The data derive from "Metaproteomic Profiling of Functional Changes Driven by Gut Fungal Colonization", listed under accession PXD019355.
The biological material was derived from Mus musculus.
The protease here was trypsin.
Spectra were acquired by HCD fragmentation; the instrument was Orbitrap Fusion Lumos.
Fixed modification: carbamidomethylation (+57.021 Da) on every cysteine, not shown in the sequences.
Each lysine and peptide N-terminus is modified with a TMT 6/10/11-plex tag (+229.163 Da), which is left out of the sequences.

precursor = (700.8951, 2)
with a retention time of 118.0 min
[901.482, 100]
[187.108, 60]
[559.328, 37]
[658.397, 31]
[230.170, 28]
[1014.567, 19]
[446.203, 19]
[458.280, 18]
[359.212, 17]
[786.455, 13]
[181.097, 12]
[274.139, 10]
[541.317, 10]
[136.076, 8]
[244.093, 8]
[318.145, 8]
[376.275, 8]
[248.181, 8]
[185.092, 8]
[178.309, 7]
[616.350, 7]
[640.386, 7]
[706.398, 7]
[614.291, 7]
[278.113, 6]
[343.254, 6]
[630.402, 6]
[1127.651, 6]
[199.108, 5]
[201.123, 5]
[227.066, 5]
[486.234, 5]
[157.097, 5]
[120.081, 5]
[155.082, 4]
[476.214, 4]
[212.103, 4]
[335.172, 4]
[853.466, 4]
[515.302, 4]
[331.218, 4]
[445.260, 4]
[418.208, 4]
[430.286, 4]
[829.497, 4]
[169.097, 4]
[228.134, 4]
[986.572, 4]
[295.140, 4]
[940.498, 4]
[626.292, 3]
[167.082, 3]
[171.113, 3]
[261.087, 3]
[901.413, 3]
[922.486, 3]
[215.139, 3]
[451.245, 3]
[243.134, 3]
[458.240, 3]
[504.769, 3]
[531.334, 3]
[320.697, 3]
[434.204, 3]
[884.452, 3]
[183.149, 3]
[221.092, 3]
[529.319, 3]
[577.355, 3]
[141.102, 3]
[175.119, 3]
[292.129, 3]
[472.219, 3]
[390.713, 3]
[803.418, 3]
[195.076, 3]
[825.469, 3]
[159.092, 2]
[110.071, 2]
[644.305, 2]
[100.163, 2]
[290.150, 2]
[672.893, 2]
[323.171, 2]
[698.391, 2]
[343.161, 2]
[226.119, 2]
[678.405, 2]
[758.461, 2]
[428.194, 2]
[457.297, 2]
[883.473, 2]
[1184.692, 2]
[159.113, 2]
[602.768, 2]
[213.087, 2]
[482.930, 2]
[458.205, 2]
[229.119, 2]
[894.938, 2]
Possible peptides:
#1 EVTVQDLLSPA (confident, 99%)
Mods: only the fixed ones
Precursor error: -0.4 ppm
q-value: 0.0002
Cleavage: one end was not made by the enzyme
Stretches of unproven order: P10-A11
Peak assignments:
ion	m/z
b6+	901.482
y2+	187.108
b3+	559.328
b4+	658.397
cleaved tag	230.170
b7+	1014.567
b2+	458.280
b1+	359.212
b5+	786.455
y3+	274.139
b3-H2O+	541.317
internal QD	244.093
internal SP	185.092
b4-H2O+	640.386
a4+	630.402
b8+	1127.651
internal VT	201.123
internal SP-CO	157.097
a1+	331.218
a2+	430.286
y2-H2O+	169.097
internal VQ	228.134
a7+	986.572
internal SP-H2O	167.082
a3+	531.334
b6-NH3+	884.452
internal VQD	343.161
a5+	758.461
b6-H2O+	883.473
internal DL	229.119